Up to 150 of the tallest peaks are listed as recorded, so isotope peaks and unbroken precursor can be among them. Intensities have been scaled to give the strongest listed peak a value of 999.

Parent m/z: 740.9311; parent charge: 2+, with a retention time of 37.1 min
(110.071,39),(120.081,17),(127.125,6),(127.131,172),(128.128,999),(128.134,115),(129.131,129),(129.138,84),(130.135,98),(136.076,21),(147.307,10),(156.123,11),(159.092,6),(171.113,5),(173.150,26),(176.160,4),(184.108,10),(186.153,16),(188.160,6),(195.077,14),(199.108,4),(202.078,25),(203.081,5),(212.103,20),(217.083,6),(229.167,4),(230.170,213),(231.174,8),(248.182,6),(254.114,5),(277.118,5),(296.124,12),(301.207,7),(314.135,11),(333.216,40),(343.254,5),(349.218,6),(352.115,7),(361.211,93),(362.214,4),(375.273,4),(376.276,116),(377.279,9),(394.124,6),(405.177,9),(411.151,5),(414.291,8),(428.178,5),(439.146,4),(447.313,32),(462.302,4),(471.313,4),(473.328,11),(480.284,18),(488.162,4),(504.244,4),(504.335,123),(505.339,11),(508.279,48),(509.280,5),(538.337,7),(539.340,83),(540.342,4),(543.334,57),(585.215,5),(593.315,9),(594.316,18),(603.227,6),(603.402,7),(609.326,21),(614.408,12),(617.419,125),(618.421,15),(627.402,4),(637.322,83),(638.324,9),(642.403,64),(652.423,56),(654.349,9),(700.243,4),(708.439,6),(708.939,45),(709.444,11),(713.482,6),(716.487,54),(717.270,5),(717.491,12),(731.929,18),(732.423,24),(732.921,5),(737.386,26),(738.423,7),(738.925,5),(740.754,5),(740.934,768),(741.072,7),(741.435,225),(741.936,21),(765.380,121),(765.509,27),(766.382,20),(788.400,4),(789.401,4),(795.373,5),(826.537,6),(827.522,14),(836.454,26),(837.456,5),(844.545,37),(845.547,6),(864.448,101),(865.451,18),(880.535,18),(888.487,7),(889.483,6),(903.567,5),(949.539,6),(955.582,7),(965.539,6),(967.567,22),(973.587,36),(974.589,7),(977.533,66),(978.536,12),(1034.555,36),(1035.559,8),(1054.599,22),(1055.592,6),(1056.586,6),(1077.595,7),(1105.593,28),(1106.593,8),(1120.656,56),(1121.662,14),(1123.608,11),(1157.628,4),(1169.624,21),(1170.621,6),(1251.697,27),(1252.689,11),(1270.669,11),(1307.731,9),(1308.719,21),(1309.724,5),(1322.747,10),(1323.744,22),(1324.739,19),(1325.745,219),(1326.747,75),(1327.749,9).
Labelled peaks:
376.276 y1 +K(tmt)
447.313 y2 +A
504.335 y3 +G
617.419 y4 +L
716.487 y5 +V
844.545 y6 +Q
973.587 y7 +E
1120.656 y8 +F
361.211 b1 +(tmt)-M
508.279 b2 +F
637.322 b3 +E
765.380 b4 +Q
864.448 b5 +V
977.533 b6 +L
1034.555 b7 +G
1105.593 b8 +A
827.522 y6-NH3
955.582 y7-H2O
333.216 a1
480.284 a2
609.326 a3
737.386 a4
836.454 a5
949.539 a6
1077.595 a8
731.929 precursor-H2O²⁺
732.423 precursor-NH3²⁺
740.934 precursor²⁺
171.113 internal-LG
277.118 internal-FE
405.177 internal-FEQ
504.244 internal-FEQV
120.081 Imm-F
230.170 intact tag
127.125 reporter ion
127.131 reporter ion
128.128 reporter ion
128.134 reporter ion
129.131 reporter ion
129.138 reporter ion
130.135 reporter ion
231.174 intact tag iso1
362.214 b1 iso1
377.279 y1 iso1
505.339 y3 iso1
509.280 b2 iso1
618.421 y4 iso1
638.324 b3 iso1
717.491 y5 iso1
732.921 precursor-NH3²⁺ iso1
741.435 precursor²⁺ iso1
741.936 precursor²⁺ iso2
766.382 b4 iso1
837.456 a5 iso1
845.547 y6 iso1
865.451 b5 iso1
974.589 y7 iso1
978.536 b6 iso1
1035.559 b7 iso1
1106.593 b8 iso1
1121.662 y8 iso1
Candidates, best first:
* (tmt)-MFEQVLGAK(tmt)	firm, 99%
Chemical formula: C62[13C]8H115N13[15N]2O17S
Mass error: -3.3 ppm
Backbone bonds with an ion: 8 of 8
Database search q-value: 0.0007
Precursor neutral mass: 1479.848 Da
Peptide ends: one end was not made by the enzyme
Order not fixed by the main ion series: none

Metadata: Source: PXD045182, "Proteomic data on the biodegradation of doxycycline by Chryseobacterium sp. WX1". Sample: Chryseobacterium sp. P567. Recorded for this sample: strain: WX1; material: cells; time: 24 h; medium: doxycycline degradation medium. The peptides result from digestion with trypsin. Setup: Orbitrap Exploris 480, HCD.